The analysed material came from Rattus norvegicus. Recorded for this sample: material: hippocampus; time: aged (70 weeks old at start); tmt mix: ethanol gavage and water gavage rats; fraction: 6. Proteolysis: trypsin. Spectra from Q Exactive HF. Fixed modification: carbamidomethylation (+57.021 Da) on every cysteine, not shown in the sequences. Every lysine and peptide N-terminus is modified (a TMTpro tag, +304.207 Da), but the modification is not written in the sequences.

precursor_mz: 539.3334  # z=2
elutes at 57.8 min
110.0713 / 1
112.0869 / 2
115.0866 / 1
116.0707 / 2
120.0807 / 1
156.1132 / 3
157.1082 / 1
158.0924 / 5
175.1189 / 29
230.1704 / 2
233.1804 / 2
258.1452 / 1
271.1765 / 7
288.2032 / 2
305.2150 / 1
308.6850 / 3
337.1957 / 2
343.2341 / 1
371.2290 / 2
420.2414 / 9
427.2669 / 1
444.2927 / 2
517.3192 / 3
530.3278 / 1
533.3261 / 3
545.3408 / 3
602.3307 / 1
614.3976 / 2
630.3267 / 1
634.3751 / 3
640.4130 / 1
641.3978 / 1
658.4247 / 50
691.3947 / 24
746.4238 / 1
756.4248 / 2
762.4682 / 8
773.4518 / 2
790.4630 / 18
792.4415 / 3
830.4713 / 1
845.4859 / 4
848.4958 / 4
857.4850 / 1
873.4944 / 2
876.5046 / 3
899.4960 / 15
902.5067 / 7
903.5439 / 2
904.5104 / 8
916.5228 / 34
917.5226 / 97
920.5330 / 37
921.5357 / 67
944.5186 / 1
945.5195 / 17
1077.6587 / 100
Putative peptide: DLTGVLR
Certainty: 0.99
Modifications: only the fixed ones
Calculated mass: 1076.6514 Da
Error: +0.7 ppm
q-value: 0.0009
Species: Rattus norvegicus
Ion assignments:
112.09: immonium R-NH3
157.11: y1-H2O
158.09: y1-NH3
175.12: y1
258.15: TGV internal
271.18: y2-NH3
288.20: y2
305.22: intact tag
371.23: LTGV internal
420.24: b1
427.27: y4-NH3
444.29: y4
530.33: parent-H2O^2
533.33: b2
545.34: y5
634.38: b3
640.41: y6-H2O
641.40: y6-NH3
658.42: y6
691.39: b4
762.47: a5
790.46: b5
903.54: b6
1077.66: parent